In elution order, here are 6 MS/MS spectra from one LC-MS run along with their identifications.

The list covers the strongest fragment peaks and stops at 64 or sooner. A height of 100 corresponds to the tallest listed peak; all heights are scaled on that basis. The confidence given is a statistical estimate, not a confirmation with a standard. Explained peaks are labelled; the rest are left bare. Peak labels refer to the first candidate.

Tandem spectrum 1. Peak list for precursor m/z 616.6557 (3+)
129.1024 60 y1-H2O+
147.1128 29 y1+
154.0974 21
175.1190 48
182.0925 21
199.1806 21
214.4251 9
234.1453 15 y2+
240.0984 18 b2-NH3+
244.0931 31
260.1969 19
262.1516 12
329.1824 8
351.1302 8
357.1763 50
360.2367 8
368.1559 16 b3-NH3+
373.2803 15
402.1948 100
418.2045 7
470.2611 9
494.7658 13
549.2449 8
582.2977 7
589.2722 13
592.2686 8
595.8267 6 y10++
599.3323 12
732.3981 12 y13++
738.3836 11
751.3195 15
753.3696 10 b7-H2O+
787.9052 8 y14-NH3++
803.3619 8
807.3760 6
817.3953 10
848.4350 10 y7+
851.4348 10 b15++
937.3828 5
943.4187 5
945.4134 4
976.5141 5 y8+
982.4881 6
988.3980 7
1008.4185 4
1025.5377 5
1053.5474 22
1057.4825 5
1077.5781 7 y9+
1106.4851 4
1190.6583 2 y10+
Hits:
#1 QQQMAALTKEKDELSK: 90%
Mods: none; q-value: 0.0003; Stretches of unproven order: M4-A6, E10-L14

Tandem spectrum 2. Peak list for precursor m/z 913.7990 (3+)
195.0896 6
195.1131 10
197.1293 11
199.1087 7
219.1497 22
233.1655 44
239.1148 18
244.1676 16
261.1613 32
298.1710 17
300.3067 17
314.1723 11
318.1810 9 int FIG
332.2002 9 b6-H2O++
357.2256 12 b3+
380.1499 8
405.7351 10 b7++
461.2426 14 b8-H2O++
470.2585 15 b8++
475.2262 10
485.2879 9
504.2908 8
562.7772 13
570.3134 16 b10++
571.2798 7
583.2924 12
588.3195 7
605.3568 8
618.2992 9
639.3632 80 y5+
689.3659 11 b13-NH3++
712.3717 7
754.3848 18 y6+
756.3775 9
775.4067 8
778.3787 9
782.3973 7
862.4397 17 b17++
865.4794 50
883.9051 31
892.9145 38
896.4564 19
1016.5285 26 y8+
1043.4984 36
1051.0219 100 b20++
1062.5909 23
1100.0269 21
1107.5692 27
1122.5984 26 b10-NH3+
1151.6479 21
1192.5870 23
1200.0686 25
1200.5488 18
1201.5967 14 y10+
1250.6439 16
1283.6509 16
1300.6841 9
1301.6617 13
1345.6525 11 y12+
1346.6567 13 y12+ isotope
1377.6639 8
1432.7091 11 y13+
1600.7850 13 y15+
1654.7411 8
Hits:
#1 SLRAPREELSPASSGNAVYDFFIGR: 90%
Mods: none; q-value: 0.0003; Stretches of unproven order: S1-R3, A4-E7, L9-S10, P11-A12, S14-G15, N16-A17, V18-Y19, F21-R25

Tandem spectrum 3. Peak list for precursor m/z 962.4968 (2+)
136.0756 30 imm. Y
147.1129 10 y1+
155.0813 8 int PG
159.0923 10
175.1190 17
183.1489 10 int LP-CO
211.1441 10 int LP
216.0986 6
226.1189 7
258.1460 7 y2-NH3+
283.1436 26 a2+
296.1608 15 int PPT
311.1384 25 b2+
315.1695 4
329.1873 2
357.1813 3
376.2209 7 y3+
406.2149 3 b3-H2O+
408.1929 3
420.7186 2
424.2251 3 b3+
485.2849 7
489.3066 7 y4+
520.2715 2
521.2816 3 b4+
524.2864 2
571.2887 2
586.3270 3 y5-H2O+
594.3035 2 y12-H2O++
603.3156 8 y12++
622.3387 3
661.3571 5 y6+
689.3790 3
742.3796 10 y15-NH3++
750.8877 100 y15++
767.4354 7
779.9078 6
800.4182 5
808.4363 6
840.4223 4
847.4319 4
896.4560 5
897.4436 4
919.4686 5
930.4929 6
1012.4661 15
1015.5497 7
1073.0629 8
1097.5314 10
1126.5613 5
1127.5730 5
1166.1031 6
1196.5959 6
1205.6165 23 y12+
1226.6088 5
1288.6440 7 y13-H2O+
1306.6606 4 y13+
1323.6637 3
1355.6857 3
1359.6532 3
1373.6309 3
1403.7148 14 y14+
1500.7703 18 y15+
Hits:
#1 FYLPPTPGSGFVGDITQK: 99%
Mods: none; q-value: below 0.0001; Stretches of unproven order: F1-Y2, P7-V12, G13-D14, T16-Q17

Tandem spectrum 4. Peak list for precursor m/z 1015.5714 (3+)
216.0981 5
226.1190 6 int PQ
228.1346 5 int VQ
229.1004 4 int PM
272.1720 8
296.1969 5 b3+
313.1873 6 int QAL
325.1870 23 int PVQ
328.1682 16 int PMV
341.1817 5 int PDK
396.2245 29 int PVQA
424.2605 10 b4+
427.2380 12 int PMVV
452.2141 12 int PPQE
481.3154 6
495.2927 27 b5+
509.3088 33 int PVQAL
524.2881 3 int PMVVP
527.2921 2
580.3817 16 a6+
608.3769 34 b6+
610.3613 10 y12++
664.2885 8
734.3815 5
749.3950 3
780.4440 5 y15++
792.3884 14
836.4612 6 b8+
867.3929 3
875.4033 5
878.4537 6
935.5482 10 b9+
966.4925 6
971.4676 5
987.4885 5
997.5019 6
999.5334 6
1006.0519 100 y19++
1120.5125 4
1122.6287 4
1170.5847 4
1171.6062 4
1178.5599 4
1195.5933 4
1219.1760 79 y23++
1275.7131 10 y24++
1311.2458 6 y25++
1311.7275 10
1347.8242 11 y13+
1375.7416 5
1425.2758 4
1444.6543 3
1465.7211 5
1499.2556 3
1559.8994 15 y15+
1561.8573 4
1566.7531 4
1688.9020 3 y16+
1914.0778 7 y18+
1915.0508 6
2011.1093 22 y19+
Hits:
#1 VPVQALPMVVPPQEPDKPPANLAATLPVR: 90%
Mods: none; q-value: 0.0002; Stretches of unproven order: V1-V3, P7-M8, P12-Q13, P15-D16, P18-R29

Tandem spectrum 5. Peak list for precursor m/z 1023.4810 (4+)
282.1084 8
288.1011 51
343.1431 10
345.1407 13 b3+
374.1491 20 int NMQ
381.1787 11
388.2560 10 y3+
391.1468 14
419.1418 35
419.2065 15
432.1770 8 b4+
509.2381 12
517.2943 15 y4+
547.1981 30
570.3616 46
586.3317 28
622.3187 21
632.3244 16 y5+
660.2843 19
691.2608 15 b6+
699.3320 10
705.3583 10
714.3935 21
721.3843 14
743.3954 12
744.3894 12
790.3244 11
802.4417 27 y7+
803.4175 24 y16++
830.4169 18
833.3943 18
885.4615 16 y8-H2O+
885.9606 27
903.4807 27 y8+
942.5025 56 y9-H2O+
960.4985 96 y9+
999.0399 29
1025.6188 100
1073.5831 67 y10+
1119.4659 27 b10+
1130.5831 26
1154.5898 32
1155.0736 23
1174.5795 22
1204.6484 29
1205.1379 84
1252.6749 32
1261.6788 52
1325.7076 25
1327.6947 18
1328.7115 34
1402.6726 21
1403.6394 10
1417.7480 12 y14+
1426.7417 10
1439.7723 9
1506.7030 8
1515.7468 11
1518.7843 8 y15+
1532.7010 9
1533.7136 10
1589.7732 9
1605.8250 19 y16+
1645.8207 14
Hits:
#1 TNESQMSNNINMQSYSVEMPTVSTSGSIIGTGIDELQK: 90%
Mods: none; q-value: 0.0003; Stretches of unproven order: T1-E3, Q5-M6, S7-I10, N11-V22, S25-I28, G32-I33, L36-K38

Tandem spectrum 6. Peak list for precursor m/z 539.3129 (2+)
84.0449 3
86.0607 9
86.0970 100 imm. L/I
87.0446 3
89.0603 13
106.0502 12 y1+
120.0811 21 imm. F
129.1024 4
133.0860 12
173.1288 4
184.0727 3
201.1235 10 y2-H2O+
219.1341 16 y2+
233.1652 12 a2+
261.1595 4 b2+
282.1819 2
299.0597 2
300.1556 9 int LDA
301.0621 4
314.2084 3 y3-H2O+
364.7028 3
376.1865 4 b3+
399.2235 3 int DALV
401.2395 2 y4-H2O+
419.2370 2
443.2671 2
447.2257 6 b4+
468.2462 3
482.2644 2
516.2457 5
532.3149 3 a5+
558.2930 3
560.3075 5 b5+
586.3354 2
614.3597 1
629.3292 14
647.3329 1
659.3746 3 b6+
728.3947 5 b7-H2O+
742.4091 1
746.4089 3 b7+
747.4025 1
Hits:
#1 FLDALVSLLS: 99%
Mods: none; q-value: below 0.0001; Stretches of unproven order: F1-L2

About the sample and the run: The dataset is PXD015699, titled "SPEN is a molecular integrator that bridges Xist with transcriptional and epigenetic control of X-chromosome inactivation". The sample derives from Mus musculus. Peptides were produced with trypsin as the protease. Setup: Q Exactive HF-X, HCD.